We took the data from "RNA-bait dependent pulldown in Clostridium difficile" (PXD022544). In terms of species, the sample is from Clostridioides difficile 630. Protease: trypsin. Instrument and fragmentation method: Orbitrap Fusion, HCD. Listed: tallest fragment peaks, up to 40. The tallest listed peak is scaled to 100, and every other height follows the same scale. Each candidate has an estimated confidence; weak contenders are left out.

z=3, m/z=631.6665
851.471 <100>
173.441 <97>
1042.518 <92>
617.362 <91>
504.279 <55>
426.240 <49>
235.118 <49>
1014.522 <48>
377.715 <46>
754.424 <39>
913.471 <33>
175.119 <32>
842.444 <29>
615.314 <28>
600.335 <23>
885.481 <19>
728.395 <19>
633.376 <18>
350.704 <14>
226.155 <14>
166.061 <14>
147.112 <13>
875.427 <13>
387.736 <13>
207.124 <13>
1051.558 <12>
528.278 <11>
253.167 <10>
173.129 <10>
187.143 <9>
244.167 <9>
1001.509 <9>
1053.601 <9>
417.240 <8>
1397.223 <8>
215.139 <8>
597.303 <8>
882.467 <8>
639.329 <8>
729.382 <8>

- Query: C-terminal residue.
  Arginine, symbol R.

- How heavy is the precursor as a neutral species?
  Using (m/z − 1.00728) × 3, the mass is 1891.978 Da.

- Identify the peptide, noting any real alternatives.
  #1 LREESINAEPHISIER (confident, 99%)

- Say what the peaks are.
  y1 (175.12) | int PH-CO (207.12) | int PH (235.12) | b2-NH3 (253.17) | y6 2+ (377.72) | y3 (417.24) | y7 2+ (426.24) | y4 (504.28) | b4 (528.28) | b5-H2O (597.30) | y5-NH3 (600.34) | b5 (615.31) | y5 (617.36) | b6 (728.40) | y6 (754.42) | b7 (842.44) | y7 (851.47) | a8 (885.48) | b8 (913.47) | a9 (1014.52) | b9 (1042.52) | y9 (1051.56)

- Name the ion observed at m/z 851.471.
  m/z 851.471: y7, the last 7 residues (PHISIER), charge 1+.

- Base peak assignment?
  m/z 851.471 corresponds to y7, i.e. the last 7 residues (PHISIER), charge 1+.